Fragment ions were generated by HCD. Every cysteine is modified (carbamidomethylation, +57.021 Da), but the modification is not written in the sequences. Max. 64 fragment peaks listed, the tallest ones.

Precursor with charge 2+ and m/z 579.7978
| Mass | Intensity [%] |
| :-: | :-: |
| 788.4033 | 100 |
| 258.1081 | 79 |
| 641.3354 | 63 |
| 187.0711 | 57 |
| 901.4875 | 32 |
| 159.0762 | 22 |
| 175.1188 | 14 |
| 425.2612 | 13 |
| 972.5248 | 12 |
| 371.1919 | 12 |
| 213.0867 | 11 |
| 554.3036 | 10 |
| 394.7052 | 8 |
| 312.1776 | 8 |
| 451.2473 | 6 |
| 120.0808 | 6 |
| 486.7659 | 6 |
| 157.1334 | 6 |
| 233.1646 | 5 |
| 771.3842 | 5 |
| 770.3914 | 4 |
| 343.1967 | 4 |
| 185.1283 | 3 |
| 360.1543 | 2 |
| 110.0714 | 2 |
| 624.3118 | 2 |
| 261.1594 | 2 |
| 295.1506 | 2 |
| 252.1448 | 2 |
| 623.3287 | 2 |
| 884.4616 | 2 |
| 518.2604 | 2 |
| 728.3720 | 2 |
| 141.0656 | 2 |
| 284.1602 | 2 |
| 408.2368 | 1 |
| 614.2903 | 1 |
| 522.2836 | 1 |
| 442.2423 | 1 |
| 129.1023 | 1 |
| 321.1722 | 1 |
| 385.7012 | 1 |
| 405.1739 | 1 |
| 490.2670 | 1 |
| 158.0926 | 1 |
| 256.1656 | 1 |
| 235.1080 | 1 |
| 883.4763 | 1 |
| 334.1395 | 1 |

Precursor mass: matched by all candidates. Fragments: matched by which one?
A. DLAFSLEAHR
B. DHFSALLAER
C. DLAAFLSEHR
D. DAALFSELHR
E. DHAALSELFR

D.

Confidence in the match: 99%
Assignments: imm. H = 110.07, imm. F = 120.08, AL-28 internal = 157.13, y1-17 = 158.09, a2 = 159.08, y1 = 175.12, AL internal = 185.13, b2 = 187.07, LF-28 internal = 233.16, FS internal = 235.11, AAL internal = 256.17, b3 = 258.11, LF internal = 261.16, y2-17 = 295.15, y2 = 312.18, y5^2 = 321.17, a4 = 343.20, b4 = 371.19, y6-18^2 = 385.70, y6^2 = 394.71, y3-17 = 408.24, y3 = 425.26, y7-18^2 = 442.24, y7^2 = 451.25, y8^2 = 486.77, a5 = 490.27, b5 = 518.26, y9^2 = 522.28, y4 = 554.30, y5-18 = 623.33, y5-17 = 624.31, y5 = 641.34, y6-18 = 770.39, y6-17 = 771.38, y6 = 788.40, y7-18 = 883.48, y7-17 = 884.46, y7 = 901.49, y8 = 972.52